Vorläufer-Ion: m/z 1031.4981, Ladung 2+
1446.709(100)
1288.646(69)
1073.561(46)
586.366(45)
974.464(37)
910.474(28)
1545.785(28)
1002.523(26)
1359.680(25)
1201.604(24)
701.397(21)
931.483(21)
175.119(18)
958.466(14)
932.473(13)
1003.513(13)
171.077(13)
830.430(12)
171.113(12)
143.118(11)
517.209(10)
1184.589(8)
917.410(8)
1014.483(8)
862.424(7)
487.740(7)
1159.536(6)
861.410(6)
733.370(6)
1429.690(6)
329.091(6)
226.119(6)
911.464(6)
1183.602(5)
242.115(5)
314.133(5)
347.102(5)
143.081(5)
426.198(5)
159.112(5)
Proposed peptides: {"AVEGC(cam)VSASQAATEDGQLLR": "secure, 99%"}
Formula: C83H140N26O33S
Mass error: +1.0 ppm
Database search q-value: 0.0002
Source protein: Talin-1 (TLN1, Q9Y490)
Location: 746-765
Organism: Homo sapiens
Precursor neutral mass: 2060.982 Da
Matched peaks: 143.081 is internal AA, 143.118 is a2, 171.113 is b2, 175.119 is y1, 329.091 is internal EGC(cam)-H2O, 347.102 is internal EGC(cam), 517.209 is b5, 586.366 is y5, 701.397 is y6, 830.430 is y7, 931.483 is y8, 1002.523 is y9, 1073.561 is y10, 1183.602 is y11-H2O, 1184.589 is y11-NH3, 1201.604 is y11, 1288.646 is y12, 1359.680 is y13, 1429.690 is y14-NH3, 1446.709 is y14, 1545.785 is y15

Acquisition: Organism(s): Homo sapiens. Recorded for this sample: material: laser-microdissected glomeruli (FFPE kidney biopsy). The protease used was trypsin.